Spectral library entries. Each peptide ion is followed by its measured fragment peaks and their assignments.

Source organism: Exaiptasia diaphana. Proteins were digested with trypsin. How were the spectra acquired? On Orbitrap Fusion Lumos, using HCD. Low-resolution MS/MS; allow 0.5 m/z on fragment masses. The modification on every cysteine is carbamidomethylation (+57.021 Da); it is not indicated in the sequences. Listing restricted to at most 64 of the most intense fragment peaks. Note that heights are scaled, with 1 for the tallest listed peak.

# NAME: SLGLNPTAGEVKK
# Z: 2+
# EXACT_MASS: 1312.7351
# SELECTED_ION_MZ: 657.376
peak	m/e	Rel. Int.	assignment
1	129.1	0.401	y(1)-H2O
2	130.0	0.148
3	136.0	0.241
4	143.1	0.488
5	147.1	0.239	y(1)
6	171.0	0.460
7	173.1	0.437	a(2)
8	193.1	0.117
9	201.1	0.265	b(2)
10	202.0	0.132
11	214.1	0.238
12	228.1	0.181
13	240.0	0.132	b(3)-H2O
14	242.1	0.173
15	244.0	0.156
16	257.1	0.156	y(2)-H2O
17	258.1	0.525	b(3)
18	285.1	0.186
19	289.1	0.135
20	299.0	0.295
21	343.1	0.188	a(4)
22	371.1	0.120	b(4)
23	398.1	0.147
24	456.2	0.126
25	457.3	0.121
26	462.1	0.161
27	468.1	0.128	b(5)-NH3
28	472.3	0.135	y(9)^2+
29	486.2	0.164	y(4)-NH3
30	544.3	0.134
31	555.2	0.128
32	557.4	0.175	y(11)^2+
33	560.3	0.126	y(5)
34	570.2	0.130
35	583.3	0.118
36	629.3	0.115
37	631.3	0.165	y(6)
38	634.4	0.135
39	635.6	0.117
40	639.2	0.184
41	640.1	0.163
42	648.5	0.361	precursor-H2O^2+
43	649.4	0.169
44	734.3	0.312
45	735.3	0.174
46	745.3	0.162
47	811.3	0.126	b(9)
48	816.3	0.136
49	829.3	1.000	y(8)
50	830.4	0.401	y(8) M+1
51	833.3	0.265
52	834.3	0.202
53	858.3	0.127
54	873.3	0.118
55	943.4	0.484	y(9)
56	944.4	0.342	y(9) M+1
57	945.3	0.201
58	996.4	0.170
59	1056.4	0.167	y(10)
60	1073.4	0.157
61	1113.5	0.295	y(11)
62	1114.5	0.161	y(11) M+1
63	1142.4	0.138
64	1144.4	0.190
$$$$
Confidence: 0.99

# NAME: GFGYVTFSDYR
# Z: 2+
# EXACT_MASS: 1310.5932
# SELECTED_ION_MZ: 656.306
peak	m/e	Rel. Int.	assignment
1	120.1	0.238	immonium F
2	129.1	0.157
3	130.1	0.129
4	136.0	1.000	immonium Y
5	137.1	0.158
6	143.1	0.097
7	159.0	0.098
8	175.1	0.249	y(1)
9	177.1	0.361	a(2)
10	183.1	0.449
11	184.2	0.137
12	185.1	0.092
13	193.0	0.157
14	205.1	0.149	b(2)
15	211.2	0.205
16	221.1	0.117
17	262.1	0.234	b(3)
18	292.1	0.094
19	299.1	0.428
20	300.1	0.257
21	301.1	0.094
22	327.1	0.137
23	338.1	0.479	y(2)
24	339.1	0.087
25	359.2	0.114
26	379.1	0.085
27	382.3	0.273
28	397.2	0.201	a(4)
29	425.1	0.084	b(4)
30	474.3	0.091
31	491.6	0.111
32	492.2	0.405
33	492.8	0.655
34	496.2	0.088	a(5)
35	540.2	0.093	y(4)
36	574.3	0.103
37	584.4	0.114
38	602.3	0.109
39	603.3	0.140
40	604.3	0.104
41	647.8	0.099
42	687.2	0.199	y(5)
43	695.1	0.146
44	744.3	0.117	a(7)
45	753.4	0.084
46	763.4	0.359
47	764.4	0.120
48	772.3	0.296	b(7)
49	773.3	0.617
50	774.3	0.534
51	775.4	0.169
52	788.3	0.667	y(6)
53	789.2	0.312	y(6) M+1
54	885.4	0.089
55	886.4	0.252
56	887.3	0.891	y(7)
57	888.4	0.321	y(7) M+1
58	982.5	0.155
59	983.5	0.563
60	984.5	0.863
61	985.5	0.233
62	1050.4	0.096	y(8)
63	1107.4	0.310	y(9)
64	1108.4	0.197	y(9) M+1
$$$$
Confidence: 0.99

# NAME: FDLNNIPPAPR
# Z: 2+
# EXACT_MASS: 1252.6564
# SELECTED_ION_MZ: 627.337
peak	m/e	Rel. Int.	assignment
1	120.1	0.194
2	129.1	0.121
3	136.0	0.144
4	143.1	0.073
5	147.1	0.068
6	159.0	0.069
7	171.0	0.055
8	175.1	0.066	y(1)
9	183.1	0.064
10	185.1	0.065
11	187.0	0.060
12	199.1	0.055
13	200.1	0.075
14	201.1	0.151
15	213.1	0.060
16	215.1	0.088
17	226.1	0.072
18	228.1	0.070
19	229.1	0.087
20	230.1	0.089
21	235.1	0.075	a(2)
22	244.1	0.065
23	249.1	0.056
24	263.0	0.085	b(2)
25	272.1	0.078	y(2)
26	280.0	0.102
27	300.1	0.091
28	314.1	0.072
29	315.2	0.056
30	325.1	0.053	y(3)-H2O
31	328.2	0.055
32	342.1	0.104
33	343.2	0.073	y(3)
34	413.1	0.057
35	427.1	0.063
36	429.1	0.097
37	440.2	0.103	y(4)
38	467.4	0.057
39	520.2	0.065	y(5)-NH3
40	528.3	0.113
41	537.2	1.000	y(5)
42	538.3	0.325	y(5) M+1
43	539.3	0.058
44	558.2	0.077
45	570.2	0.077
46	587.2	0.085	b(5)-NH3
47	588.2	0.060
48	604.3	0.082	b(5)
49	610.2	0.062
50	650.3	0.099	y(6)
51	651.3	0.057
52	671.4	0.120
53	672.3	0.062
54	700.3	0.057	b(6)-NH3
55	705.3	0.055
56	717.3	0.069	b(6)
57	736.3	0.095
58	737.3	0.060
59	764.4	0.114	y(7)
60	765.3	0.053	y(7) M+1
61	878.4	0.118	y(8)
62	879.3	0.054	y(8) M+1
63	946.4	0.066
64	947.4	0.056
$$$$
Confidence: 0.99

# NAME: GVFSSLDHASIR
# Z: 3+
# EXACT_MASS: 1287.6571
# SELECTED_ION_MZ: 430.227
peak	m/e	Rel. Int.	assignment
1	120.1	0.461	immonium F
2	129.1	0.481	a(2)
3	130.1	0.085
4	136.1	0.080
5	143.1	0.120
6	147.1	0.058
7	157.1	0.154	b(2)
8	158.0	0.047
9	159.0	0.050
10	171.1	0.053
11	173.1	0.068
12	175.1	0.183	y(1)
13	201.0	0.064
14	207.1	0.063
15	226.1	0.057
16	233.2	0.199
17	242.1	0.071
18	243.1	0.051
19	244.1	0.263
20	261.1	0.077
21	270.1	0.049	y(2)-H2O
22	286.2	0.104	b(3)-H2O
23	292.2	0.123	y(5)^2+
24	299.1	0.049
25	304.1	0.055	b(3)
26	317.1	0.055
27	344.1	0.047
28	345.2	0.065
29	349.8	0.079	y(6)^2+
30	351.7	0.058
31	361.2	0.134
32	362.2	0.086
33	375.2	0.058	y(3)
34	398.2	0.051
35	406.3	0.066	y(7)^2+
36	446.3	0.114	y(4)
37	449.8	0.166	y(8)^2+
38	460.2	0.173	b(5)-H2O
39	461.1	0.243
40	462.2	0.065
41	484.4	0.057
42	493.3	0.206	y(9)^2+
43	501.2	0.082	b(10)^2+
44	566.6	0.068
45	567.4	0.070
46	571.3	0.105
47	572.2	0.108
48	583.3	0.144	y(5)
49	584.2	0.060	y(5) M+1
50	588.3	0.290
51	589.2	0.631
52	590.2	0.141
53	600.3	0.234
54	698.2	0.137	y(6)
55	699.3	0.048	y(6) M+1
56	702.3	0.198
57	703.3	0.049
58	742.3	0.051
59	747.3	0.082
60	758.4	0.141
61	759.3	1.000
62	760.3	0.317
63	761.3	0.072
64	898.3	0.085	y(8)
$$$$
Confidence: 0.99

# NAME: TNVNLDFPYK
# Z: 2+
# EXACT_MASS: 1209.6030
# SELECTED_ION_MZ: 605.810
peak	m/e	Rel. Int.	assignment
1	120.1	0.096	immonium F
2	129.1	0.142	y(1)-H2O
3	132.0	0.059
4	136.1	0.051	immonium Y
5	143.1	0.043
6	147.1	0.071	y(1)
7	159.1	0.053
8	171.0	0.058
9	175.1	0.042
10	177.0	0.527
11	178.0	0.047
12	185.1	0.038
13	186.1	0.059
14	188.0	0.041	a(2)
15	199.1	0.049	b(2)-NH3
16	200.1	0.046
17	201.1	0.039
18	214.1	0.050
19	216.1	0.367	b(2)
20	217.1	0.080
21	245.1	0.062
22	261.1	0.043
23	270.1	0.050
24	290.1	0.291
25	291.1	0.066
26	310.2	0.061	y(2)
27	315.2	0.038	b(3)
28	318.1	0.042
29	367.2	0.039
30	407.2	0.312	y(3)
31	408.2	0.078	y(3) M+1
32	468.3	0.051
33	490.9	0.038
34	535.9	0.041
35	542.1	0.040	b(5)
36	554.2	0.176	y(4)
37	597.6	0.064
38	626.6	0.038
39	669.2	0.109	y(5)
40	670.2	0.074
41	687.2	0.044
42	698.9	0.305
43	700.1	0.056
44	718.9	0.050
45	727.4	0.107
46	728.3	0.040
47	732.5	0.042
48	740.4	0.085
49	741.3	0.057
50	749.5	1.000
51	750.3	0.380
52	754.5	0.091
53	782.3	0.140	y(6)
54	783.3	0.044	y(6) M+1
55	796.9	0.095
56	797.7	0.049
57	806.0	0.264
58	806.9	0.070
59	864.3	0.053
60	896.3	0.264	y(7)
61	897.3	0.110	y(7) M+1
62	995.4	0.239	y(8)
63	996.3	0.134	y(8) M+1
64	1120.4	0.051
$$$$
Confidence: 0.99

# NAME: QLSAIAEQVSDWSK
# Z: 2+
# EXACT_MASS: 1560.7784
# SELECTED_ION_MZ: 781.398
peak	m/e	Rel. Int.	assignment
1	120.1	0.462
2	129.0	0.626	y(1)-H2O
3	130.0	0.349
4	136.1	0.493
5	141.1	0.206
6	147.0	0.276	y(1)
7	159.1	0.401	immonium W
8	169.1	0.312
9	173.1	0.229
10	175.0	0.288
11	182.1	0.193
12	183.1	0.266
13	185.1	0.323
14	187.1	0.234
15	197.1	0.411
16	199.1	0.312
17	200.1	0.208
18	201.1	0.279
19	214.1	0.539	a(2)
20	215.1	0.217
21	216.1	0.219
22	226.2	0.212
23	234.1	0.280	y(2)
24	242.1	0.412	b(2)
25	244.1	0.289
26	264.1	0.228
27	284.1	0.193
28	312.1	0.207	b(3)-NH3
29	329.1	0.265	b(3)
30	337.1	0.198
31	365.2	0.295
32	382.2	0.222	b(4)-H2O
33	383.1	0.358	b(4)-NH3
34	400.2	0.220	b(4)
35	420.1	0.283	y(3)
36	495.2	0.201	b(5)-H2O
37	496.2	0.207	b(5)-NH3
38	621.1	0.196
39	622.3	0.365	y(5)
40	623.2	0.199	y(5) M+1
41	668.5	0.296
42	669.3	0.265
43	699.3	0.202
44	717.3	0.214	y(13)^2+
45	721.3	0.265	y(6)
46	763.4	0.251
47	772.5	0.649	precursor-H2O^2+
48	832.3	0.224	y(7)-NH3
49	849.2	0.295	y(7)
50	877.5	0.194
51	885.4	0.203
52	978.3	0.351	y(8)
53	979.4	0.203	y(8) M+1
54	980.4	0.195
55	987.4	0.199
56	998.5	0.203
57	1015.4	0.356
58	1016.4	0.330
59	1049.4	1.000	y(9)
60	1050.3	0.546	y(9) M+1
61	1102.4	0.203
62	1162.4	0.283	y(10)
63	1320.5	0.306	y(12)
64	1336.5	0.224
$$$$
Confidence: 0.99